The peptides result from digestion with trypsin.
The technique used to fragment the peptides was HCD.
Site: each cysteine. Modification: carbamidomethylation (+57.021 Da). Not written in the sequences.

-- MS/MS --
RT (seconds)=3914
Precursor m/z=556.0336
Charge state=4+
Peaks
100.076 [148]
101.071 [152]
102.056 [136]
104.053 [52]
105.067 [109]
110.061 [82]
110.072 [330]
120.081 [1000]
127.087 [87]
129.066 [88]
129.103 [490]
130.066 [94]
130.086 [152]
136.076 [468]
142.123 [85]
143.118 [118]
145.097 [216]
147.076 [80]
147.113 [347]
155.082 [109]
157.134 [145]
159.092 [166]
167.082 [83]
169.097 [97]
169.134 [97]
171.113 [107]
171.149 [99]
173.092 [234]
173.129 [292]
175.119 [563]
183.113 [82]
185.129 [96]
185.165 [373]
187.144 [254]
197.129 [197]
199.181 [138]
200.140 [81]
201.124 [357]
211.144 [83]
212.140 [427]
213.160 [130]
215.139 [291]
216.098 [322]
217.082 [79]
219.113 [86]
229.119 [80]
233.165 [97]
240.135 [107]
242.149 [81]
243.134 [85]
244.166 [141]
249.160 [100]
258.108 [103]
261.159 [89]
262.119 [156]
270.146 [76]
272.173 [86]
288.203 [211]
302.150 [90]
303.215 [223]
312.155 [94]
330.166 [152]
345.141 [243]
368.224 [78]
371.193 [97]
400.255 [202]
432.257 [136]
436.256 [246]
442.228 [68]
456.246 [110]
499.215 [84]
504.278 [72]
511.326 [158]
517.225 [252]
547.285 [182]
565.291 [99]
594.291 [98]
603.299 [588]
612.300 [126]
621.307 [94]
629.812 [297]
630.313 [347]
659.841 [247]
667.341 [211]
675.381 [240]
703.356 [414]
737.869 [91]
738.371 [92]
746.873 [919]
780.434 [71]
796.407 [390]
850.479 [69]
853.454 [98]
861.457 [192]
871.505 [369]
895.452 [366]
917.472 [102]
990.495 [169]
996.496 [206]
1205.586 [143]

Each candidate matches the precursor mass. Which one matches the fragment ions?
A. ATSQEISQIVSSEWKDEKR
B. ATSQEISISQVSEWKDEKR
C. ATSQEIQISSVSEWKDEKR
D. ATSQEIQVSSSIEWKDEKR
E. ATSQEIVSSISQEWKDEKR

The answer is E.

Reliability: 99%
Fragment ions:
101.071 → immonium Q
102.056 → immonium E
145.097 → a2
155.082 → b2-18
159.092 → immonium W
173.092 → b2
175.119 → y1
303.215 → y2
345.141 → SQE internal
371.193 → QEI internal
432.257 → y3
499.215 → b5-18
517.225 → b5
547.285 → y4
594.291 → y9-18^2
603.299 → y9^2
612.300 → b6-18
630.313 → b6
659.841 → y10^2
675.381 → y5
703.356 → y11^2
737.869 → y12-18^2
738.371 → y12-18^2 isotope
746.873 → y12^2
796.407 → y13^2
861.457 → y6
917.472 → y15^2
990.495 → y7
1205.586 → y9